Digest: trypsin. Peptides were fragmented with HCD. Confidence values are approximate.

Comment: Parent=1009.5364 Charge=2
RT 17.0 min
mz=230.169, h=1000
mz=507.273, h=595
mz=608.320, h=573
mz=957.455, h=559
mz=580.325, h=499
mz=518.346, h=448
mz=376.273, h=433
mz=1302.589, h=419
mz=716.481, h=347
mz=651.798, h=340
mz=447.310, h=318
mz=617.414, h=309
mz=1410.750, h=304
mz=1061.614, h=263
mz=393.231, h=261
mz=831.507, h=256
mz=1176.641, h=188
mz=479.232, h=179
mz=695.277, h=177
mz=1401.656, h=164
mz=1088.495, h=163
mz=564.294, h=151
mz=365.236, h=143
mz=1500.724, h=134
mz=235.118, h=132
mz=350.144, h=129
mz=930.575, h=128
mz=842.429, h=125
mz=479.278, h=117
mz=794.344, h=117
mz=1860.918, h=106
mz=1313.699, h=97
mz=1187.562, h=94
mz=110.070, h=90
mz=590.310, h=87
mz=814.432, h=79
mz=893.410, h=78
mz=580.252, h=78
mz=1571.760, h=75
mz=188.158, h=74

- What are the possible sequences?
  #1 [+229.1629]-YNTPHDMVDVVAAK[+229.1629] [secure, 99%]

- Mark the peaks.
  110.07 immonium H
230.17 tag ion
235.12 int(PH)
350.14 int(PHD)
365.24 a1
376.27 y1
393.23 b1
447.31 y2
479.28 a2
507.27 b2
518.35 y3
580.25 int(PHDMV)
580.33 a3
590.31 b3-H2O
608.32 b3
617.41 y4
651.80 b9++
695.28 int(PHDMVD)
716.48 y5
814.43 a5
831.51 y6
842.43 b5
930.58 y7
957.46 b6
1061.61 y8
1088.50 b7
1176.64 y9
1187.56 b8
1302.59 b9
1313.70 y10
1401.66 b10
1410.75 y11
1500.72 b11
1571.76 b12

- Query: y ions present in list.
  y1, y2, y3, y4, y5, y6, y7, y8, y9, y10 and y11.

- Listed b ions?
  b1, b2, b3, b5, b6, b7, b8, b9, b10, b11 and b12.

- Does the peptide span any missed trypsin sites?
  No.